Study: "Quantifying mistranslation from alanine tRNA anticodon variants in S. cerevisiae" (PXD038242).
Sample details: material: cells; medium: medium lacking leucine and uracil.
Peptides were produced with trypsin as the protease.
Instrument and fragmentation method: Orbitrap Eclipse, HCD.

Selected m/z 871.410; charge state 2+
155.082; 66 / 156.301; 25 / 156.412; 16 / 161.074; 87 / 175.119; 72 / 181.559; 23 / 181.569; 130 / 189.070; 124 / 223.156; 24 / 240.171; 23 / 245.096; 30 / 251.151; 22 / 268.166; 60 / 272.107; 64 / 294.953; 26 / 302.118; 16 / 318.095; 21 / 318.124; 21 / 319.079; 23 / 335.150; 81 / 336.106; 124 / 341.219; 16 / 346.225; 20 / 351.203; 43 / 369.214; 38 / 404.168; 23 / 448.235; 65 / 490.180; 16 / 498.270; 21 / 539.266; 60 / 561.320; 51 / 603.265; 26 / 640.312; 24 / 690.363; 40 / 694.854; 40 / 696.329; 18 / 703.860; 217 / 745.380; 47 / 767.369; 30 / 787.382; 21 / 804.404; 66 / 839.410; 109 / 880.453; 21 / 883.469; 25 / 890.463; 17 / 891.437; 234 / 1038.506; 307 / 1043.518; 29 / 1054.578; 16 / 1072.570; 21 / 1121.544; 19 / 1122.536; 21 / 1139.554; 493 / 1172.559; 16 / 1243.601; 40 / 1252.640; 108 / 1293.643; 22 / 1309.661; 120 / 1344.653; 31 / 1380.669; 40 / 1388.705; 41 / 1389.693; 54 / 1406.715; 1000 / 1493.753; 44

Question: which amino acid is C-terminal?
Arginine [R].

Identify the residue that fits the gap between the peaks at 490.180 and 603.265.
Here the gap is 113.085, a match for leucine or isoleucine (L/I) with its residue mass of 113.084.

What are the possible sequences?
#1 GMM[Oxidation]PGLTFSNELIC[Carbamidomethyl]R, very high, 99%

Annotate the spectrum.
ion	m/z
y12	1406.72
y9	1139.55
y8	1038.51
y7	891.44
y12 2+	703.86
b2	189.07
b3	336.11
y11	1309.66
prec-CH4SO 2+	839.41
y10	1252.64
a2	161.07
y2	335.15
y1	175.12
internal PG	155.08
y6	804.40
y3	448.24
b3-CH4SO	272.11
b6-CH4SO	539.27
internal PGL	268.17
y12-NH3	1389.69
y4	561.32
y12-H2O	1388.71
y5	690.36
y12-H2O 2+	694.85
internal PGLT	369.21
internal M[Oxidation]P	245.10
b6	603.27
b7-CH4SO	640.31
y6-NH3	787.38
y9-NH3	1122.54
y2-NH3	318.12
b3-H2O	318.10
y9-H2O	1121.54
b5	490.18
internal M[Oxidation]PG	302.12

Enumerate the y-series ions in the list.
y1, y2, y3, y4, y5, y6, y7, y8, y9, y10, y11 and y12.

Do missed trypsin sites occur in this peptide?
There are none.

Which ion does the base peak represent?
m/z 1406.715 is due to y12, that is, the last 12 residues (PGLTFSNELICR), charge 1+.